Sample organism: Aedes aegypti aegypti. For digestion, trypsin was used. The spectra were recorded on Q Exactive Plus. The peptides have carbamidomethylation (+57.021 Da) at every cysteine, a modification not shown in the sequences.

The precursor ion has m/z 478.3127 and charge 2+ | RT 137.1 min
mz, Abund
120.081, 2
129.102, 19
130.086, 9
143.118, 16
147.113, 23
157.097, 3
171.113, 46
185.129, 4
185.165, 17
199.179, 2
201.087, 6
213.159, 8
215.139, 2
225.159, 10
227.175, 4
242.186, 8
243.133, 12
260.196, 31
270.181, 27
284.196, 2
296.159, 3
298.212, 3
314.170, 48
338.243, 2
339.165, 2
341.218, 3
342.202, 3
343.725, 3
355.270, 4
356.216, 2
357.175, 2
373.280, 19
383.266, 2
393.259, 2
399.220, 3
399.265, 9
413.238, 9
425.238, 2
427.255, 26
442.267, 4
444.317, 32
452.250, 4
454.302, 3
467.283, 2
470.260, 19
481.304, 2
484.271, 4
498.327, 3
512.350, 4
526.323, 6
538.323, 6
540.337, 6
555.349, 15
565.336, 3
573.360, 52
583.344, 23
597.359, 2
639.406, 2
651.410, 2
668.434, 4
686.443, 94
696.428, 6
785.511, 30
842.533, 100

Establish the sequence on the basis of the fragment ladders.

The 2+ precursor ion, m/z 478.3127, has neutral mass 954.611 Da.

y series, read from the C-terminus, starting from water plus a proton (19.018):
y1 147.113: +128.095 = K
y2 260.196: +113.083 = L/I
y3 373.280: +113.084 = L/I
y4 444.317: +71.037 = A
y5 573.360: +129.043 = E
y6 686.443: +113.083 = L/I
y7 785.511: +99.068 = V
y8 842.533: +57.022 = G
Delta (MH+ - last y): 113.09 = L/I

Stepping through the b ions from the N-terminus, beginning from a proton (1.007):
b2 171.113: +170.106 = possibly A + V, or G + L/I (order not shown)
b3 270.181: +99.068 = V
b4 383.266: +113.085 = L/I
b6 583.344: +200.078 = possibly A + E (order not shown)
b7 696.428: +113.084 = L/I
Beyond the last b ion, up to the whole peptide (MH+, less water): 241.18 = possibly K + L/I (order not shown)

The matched peptide is LGVLEALLK, calculated mass 954.611 Da. The masses do not tell L from I, so that choice is not read from the ladders.

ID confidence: 99%
Marked peaks:
147.11,y1
260.20,y2
373.28,y3
444.32,y4
573.36,y5
686.44,y6
343.73,y6^2
785.51,y7
393.26,y7^2
842.53,y8
171.11,b2
270.18,b3
383.27,b4
583.34,b6
696.43,b7
129.10,y1-H2O
130.09,y1-NH3
355.27,y3-H2O
555.35,y5-H2O
668.43,y6-H2O
565.34,b6-H2O
143.12,a2
242.19,a3
157.10,int. GV
185.13,int. AL
185.17,int. VL-CO
199.18,int. LL-CO
201.09,int. EA
213.16,int. VL
215.14,int. LE-CO
227.18,int. LL
243.13,int. LE
296.16,int. LEA-H2O
298.21,int. ALL
314.17,int. LEA
342.20,int. VLE
399.22,int. GVLE
413.24,int. VLEA
427.26,int. LEAL